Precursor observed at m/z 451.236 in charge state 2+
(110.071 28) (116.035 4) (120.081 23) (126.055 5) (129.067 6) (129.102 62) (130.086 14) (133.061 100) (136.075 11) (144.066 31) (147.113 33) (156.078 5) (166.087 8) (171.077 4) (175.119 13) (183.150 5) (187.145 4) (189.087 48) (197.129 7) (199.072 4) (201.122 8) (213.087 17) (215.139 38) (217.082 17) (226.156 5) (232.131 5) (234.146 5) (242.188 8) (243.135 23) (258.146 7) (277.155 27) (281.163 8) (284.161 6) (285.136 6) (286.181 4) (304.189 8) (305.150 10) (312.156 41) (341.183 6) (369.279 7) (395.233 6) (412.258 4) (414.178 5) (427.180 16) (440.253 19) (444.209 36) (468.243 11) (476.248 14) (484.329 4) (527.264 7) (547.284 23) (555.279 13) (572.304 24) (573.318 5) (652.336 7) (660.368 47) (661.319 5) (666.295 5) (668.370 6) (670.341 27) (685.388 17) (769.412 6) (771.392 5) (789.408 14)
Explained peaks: y1-NH3+ at 116.035; y1+ at 133.061; a2+ at 189.087; b2-H2O+ at 199.072; b2+ at 217.082; y2+ at 232.131; b3-H2O+ at 312.156; int. KPD at 341.183; y4-NH3+ at 427.180; b4-H2O+ at 440.253; y4+ at 444.209; y5-NH3+ at 555.279; y5+ at 572.304; b6-H2O+ at 652.336; b6+ at 670.341; y6+ at 685.388; b7+ at 769.412
Proposed peptide: DTIKPDVN
Reliability: 98%
PTMs: none | Molecular formula: C38H64N10O15 | Explained intensity: 39% | Protein match: Peroxiredoxin-1 isoform X1 (prdx1, A0AC58GT66) | Observed mass: 900.457 Da | Specificity: one end was not made by the enzyme

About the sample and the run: Species sampled: Danio rerio. Proteolytic enzyme: trypsin. Fragment spectra were generated by HCD and measured on Orbitrap Exploris 480.